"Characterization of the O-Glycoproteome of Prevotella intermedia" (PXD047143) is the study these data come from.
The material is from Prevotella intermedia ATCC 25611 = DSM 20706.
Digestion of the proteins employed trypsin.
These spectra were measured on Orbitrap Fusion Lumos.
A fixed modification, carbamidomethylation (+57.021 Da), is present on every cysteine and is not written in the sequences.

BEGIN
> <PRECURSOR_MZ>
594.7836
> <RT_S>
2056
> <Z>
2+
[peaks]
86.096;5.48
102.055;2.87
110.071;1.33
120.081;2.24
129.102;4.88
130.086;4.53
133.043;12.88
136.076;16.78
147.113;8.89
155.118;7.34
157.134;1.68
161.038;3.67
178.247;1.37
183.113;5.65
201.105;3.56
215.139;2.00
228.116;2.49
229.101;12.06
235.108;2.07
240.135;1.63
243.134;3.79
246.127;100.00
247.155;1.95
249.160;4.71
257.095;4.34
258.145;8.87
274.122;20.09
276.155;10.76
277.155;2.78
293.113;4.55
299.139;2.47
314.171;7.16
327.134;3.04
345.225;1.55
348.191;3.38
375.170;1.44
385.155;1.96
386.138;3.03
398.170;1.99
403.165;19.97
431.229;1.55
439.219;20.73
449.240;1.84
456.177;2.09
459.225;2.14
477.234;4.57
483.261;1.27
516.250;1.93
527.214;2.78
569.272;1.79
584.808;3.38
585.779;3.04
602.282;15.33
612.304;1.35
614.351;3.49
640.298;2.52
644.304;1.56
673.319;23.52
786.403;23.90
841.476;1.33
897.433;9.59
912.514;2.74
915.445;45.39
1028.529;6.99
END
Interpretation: CLELAYYEK
Probability correct: 99%
Modifications: only the fixed ones
Error: -0.5 ppm
Share of listed intensity explained: 83%
Bonds covered: 8 of 8
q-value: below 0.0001
Annotated peaks: 86.096 (immonium L/I) | 102.055 (immonium E) | 129.102 (y1-H2O) | 130.086 (y1-NH3) | 133.043 (a1) | 136.076 (immonium Y) | 147.113 (y1) | 215.139 (internal-LE-CO) | 235.108 (internal-AY) | 243.134 (internal-LE) | 246.127 (a2) | 258.145 (y2-H2O) | 274.122 (b2) | 276.155 (y2) | 293.113 (internal-YE) | 299.139 (internal-YY-CO) | 314.171 (internal-ELA) | 327.134 (internal-YY) | 348.191 (internal-LAY) | 375.170 (a3) | 385.155 (b3-H2O) | 398.170 (internal-AYY) | 403.165 (b3) | 439.219 (y3) | 456.177 (internal-YYE) | 477.234 (internal-ELAY) | 516.250 (b4) | 527.214 (internal-AYYE) | 569.272 (b5-H2O) | 585.779 (parent-H2O^2+) | 602.282 (y4) | 673.319 (y5) | 786.403 (y6) | 897.433 (y7-H2O) | 915.445 (y7) | 1028.529 (y8)